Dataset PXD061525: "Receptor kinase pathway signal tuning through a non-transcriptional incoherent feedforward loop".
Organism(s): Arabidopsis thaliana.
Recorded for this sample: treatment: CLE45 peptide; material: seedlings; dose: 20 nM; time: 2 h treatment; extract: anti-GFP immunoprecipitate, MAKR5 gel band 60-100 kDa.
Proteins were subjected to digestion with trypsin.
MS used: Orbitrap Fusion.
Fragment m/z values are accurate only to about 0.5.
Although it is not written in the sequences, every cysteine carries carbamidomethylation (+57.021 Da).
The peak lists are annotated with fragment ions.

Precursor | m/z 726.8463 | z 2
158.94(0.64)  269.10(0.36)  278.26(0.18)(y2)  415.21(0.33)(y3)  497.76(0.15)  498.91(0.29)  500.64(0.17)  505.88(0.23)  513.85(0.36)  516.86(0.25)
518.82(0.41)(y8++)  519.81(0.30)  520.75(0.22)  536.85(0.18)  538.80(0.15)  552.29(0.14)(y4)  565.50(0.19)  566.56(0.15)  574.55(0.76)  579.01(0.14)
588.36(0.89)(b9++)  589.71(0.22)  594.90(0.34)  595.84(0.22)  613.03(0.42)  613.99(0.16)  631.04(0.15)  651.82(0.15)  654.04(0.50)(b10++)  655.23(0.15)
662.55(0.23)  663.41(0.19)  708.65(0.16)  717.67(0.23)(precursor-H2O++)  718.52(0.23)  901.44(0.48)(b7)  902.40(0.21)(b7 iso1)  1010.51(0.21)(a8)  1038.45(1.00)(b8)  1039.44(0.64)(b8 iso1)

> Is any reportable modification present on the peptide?
No.

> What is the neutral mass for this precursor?
Taking the proton mass 1.00728 off the m/z and then multiplying by 2 gives 1451.678 Da.

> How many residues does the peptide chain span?
11 residues.

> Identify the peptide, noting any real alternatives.
  MRELQNEHHMK [confident, 98%]

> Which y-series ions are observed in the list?
y2, y3, y4 and y8.

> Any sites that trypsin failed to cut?
Count: 1. Location: after R2.

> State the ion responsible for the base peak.
m/z 1038.45 is assigned as b8, that is, the first 8 residues (MRELQNEH), charge 1+.